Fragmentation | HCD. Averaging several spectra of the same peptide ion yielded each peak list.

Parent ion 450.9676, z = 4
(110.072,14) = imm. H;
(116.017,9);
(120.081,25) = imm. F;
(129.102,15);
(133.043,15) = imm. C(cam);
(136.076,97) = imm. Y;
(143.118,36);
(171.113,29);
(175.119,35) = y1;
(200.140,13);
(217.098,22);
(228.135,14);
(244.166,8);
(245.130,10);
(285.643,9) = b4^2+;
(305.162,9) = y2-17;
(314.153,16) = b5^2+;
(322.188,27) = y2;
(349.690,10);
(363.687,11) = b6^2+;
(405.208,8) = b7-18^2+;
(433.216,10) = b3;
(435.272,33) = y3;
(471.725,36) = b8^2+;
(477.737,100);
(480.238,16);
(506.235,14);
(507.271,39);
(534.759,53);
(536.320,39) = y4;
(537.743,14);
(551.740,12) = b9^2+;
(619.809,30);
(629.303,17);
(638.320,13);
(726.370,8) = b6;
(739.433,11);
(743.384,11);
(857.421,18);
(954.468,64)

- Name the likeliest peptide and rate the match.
  RFEHGVTDC[Carbamidomethyl]YTLFR
Confidence in the match: 99%
Other contenders: nothing close

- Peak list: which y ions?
  y1, y2, y3 and y4.

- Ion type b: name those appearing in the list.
  b3, b4, b5, b6, b8 and b9.

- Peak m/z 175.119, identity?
  Peak at m/z 175.119, assigned y1: the last residue (R), charge 1+.